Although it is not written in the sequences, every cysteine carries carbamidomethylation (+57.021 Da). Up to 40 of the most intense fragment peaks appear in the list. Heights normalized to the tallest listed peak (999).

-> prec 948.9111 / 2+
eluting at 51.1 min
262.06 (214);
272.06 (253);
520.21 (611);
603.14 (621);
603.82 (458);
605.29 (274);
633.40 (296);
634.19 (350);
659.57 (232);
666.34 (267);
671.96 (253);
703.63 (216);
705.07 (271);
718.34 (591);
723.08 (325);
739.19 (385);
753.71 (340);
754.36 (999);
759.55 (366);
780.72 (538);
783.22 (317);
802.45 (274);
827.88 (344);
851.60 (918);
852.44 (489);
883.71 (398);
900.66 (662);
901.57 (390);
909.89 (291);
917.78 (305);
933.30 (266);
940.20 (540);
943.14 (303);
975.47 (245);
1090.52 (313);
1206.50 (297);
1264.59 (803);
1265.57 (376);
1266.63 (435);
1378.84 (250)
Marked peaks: [(272.06, "y2"), (759.55, "y7"), (975.47, "y9"), (1090.52, "y10"), (1264.59, "y12"), (262.06, "b2"), (520.21, "b4"), (633.40, "b5"), (605.29, "a5"), (940.20, "precursor-H2O++"), (1265.57, "y12 isotope")]
Possible sequences:
  M(ox)NEEISSDSESESLAPR | firm
Mods: oxidation on M1; Calculated mass: 1895.8055 Da; Share of listed intensity explained: 27%; Bond coverage: 7 of 16; Organism: Homo sapiens; Precursor neutral mass: 1895.808 Da

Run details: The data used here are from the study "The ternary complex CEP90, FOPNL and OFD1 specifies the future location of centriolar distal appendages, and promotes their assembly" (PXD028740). The origin of the sample is Homo sapiens. Sample details: strain: HEK293 Flp-In T-REx; material: centrosome-nucleus complexes; extract: streptavidin pull-down (BioID). Proteins were subjected to digestion with trypsin. The measurements used Orbitrap Fusion as the mass spectrometer and CID for fragmentation. Expect fragment mass errors of up to 0.5 m/z.